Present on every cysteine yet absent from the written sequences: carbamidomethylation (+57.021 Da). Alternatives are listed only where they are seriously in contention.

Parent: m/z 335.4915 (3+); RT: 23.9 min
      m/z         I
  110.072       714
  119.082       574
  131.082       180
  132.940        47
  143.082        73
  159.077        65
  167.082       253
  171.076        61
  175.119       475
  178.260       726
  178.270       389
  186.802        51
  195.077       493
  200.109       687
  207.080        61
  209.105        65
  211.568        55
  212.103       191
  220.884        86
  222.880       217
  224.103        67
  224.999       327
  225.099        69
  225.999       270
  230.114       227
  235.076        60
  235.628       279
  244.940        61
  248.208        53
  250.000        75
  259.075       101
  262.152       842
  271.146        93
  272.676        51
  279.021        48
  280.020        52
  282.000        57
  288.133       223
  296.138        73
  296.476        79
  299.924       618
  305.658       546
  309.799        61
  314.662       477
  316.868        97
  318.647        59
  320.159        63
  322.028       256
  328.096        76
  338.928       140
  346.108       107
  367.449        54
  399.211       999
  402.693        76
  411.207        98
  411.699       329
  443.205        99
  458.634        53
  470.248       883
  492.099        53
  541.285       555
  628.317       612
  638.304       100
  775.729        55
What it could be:
* TQM(+15.99)SAAHSR, 0.99
Elemental formula: C38H65N15O15S; Intensity explained: 55%; Bond coverage: 7 of 8; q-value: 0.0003; Source protein: 2-amino-3-ketobutyrate coenzyme A ligase (kbl, Q2K617); Protein positions: 367-375; Measured neutral mass: 1003.453 Da; Order not shown by the fragments: T1-Q2
Explained peaks:
y1 175.119
y2 262.152
y3 399.211
y3++ 200.109
y4 470.248
y4++ 235.628
y5 541.285
y5++ 271.146
y6 628.317
y6++ 314.662
b2 230.114
y6-H2O++ 305.658
y8-H2O++ 443.205
b2-H2O 212.103
SA-CO internal 131.082
AA internal 143.082
SA internal 159.077
M(+15.99)S-CO internal 207.080
AH internal 209.105
HS internal 225.099
M(+15.99)S internal 235.076
AHS internal 296.138
H immonium 110.072

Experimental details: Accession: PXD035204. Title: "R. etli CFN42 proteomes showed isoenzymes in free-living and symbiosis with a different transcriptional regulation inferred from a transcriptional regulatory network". organism=Rhizobium etli CFN 42. Sample conditions: strain: CFN42; material: free-living cells; setting: free-living culture; time: 6 h growth; medium: minimal medium with ammonium chloride and succinate. Digestion of the proteins employed trypsin. Acquisition: HCD on LTQ.